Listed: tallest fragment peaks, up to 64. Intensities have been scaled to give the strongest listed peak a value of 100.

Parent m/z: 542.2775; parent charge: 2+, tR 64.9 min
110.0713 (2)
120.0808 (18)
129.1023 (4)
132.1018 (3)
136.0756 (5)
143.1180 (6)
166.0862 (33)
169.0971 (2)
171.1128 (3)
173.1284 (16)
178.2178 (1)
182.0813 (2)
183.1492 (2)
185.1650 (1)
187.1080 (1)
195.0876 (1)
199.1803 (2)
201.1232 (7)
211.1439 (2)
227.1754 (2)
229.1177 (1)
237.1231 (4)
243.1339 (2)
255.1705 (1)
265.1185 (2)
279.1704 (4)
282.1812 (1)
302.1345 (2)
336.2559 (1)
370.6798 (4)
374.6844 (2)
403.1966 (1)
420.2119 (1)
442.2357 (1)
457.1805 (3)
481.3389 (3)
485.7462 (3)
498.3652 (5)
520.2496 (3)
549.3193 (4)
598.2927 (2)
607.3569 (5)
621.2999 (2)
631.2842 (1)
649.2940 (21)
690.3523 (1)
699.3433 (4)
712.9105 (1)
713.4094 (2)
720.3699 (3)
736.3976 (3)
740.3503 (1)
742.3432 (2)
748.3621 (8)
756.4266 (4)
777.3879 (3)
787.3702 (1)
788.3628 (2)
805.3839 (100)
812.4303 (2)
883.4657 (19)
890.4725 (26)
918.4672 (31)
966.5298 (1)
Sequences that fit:
  RYAEEVGIF, 99%
Calculated mass: 1082.5397 Da; Mass error: +0.7 ppm; Explained intensity: 68%; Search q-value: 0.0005; Protein: N-acetylneuraminate-9-phosphate synthase (NANS, Q9NR45); Order not shown by the fragments: R1-E4
Fragment annotation: 166.0862: y1, 279.1704: y2, 520.2496: b4, 649.2940: b5, 748.3621: b6, 374.6844: b6(2+), 805.3839: b7, 403.1966: b7(2+), 918.4672: b8, 631.2842: b5-H2O, 787.3702: b7-H2O, 788.3628: b7-NH3, 621.2999: a5, 720.3699: a6, 777.3879: a7, 890.4725: a8, 143.1180: int. GI-CO, 171.1128: int. GI, 229.1177: int. EV, 120.0808: immonium F, 136.0756: immonium Y
Apparently also in the isolation window: TVFEGRIYV, charge 2, m/z 542.30; its peaks: 201.1232: b2, 607.3569: y5, 690.3523: b6, 736.3976: y6, 883.4657: y7

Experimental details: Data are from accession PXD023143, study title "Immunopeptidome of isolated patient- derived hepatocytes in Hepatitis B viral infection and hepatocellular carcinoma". Organism(s): Homo sapiens. The study maps HLA class I peptides presented by primary hepatocytes isolated from liver tissue of patients with HBV infection and/or hepatocellular carcinoma, to find HBV-derived and tumour-associated antigen peptides for immunotherapy. Hepatocytes from tumour-free and tumour tissues were isolated without perfusion, HLA-I complexes were immunoprecipitated, and the eluted peptides were identified by LC-MS/MS. Recorded for this sample: extract: HLA-I bound peptides (immunoprecipitation). No protease was added before measurement. Fragmentation was carried out by HCD, with Orbitrap Fusion Lumos as the instrument.